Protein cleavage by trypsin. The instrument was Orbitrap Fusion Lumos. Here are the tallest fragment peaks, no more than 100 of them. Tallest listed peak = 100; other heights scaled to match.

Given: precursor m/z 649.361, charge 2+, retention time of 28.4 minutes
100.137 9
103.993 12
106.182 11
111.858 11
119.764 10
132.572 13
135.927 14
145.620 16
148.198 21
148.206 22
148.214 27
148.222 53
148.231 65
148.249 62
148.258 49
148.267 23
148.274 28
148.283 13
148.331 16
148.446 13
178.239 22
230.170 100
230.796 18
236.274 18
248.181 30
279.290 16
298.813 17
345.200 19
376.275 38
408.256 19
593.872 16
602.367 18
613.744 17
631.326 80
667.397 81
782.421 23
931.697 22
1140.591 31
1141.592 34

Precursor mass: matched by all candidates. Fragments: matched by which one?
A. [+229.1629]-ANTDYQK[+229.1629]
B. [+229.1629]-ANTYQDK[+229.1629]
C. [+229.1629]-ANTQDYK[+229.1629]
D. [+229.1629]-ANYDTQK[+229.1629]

A
A count of matched b and y ions gives 4 for A, 2 for B, 2 for C and 1 for D.

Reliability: highly likely, 90%
Labelled peaks: tag ion (230.170), y1 (376.275), b4 (631.326), y3 (667.397), y4 (782.421)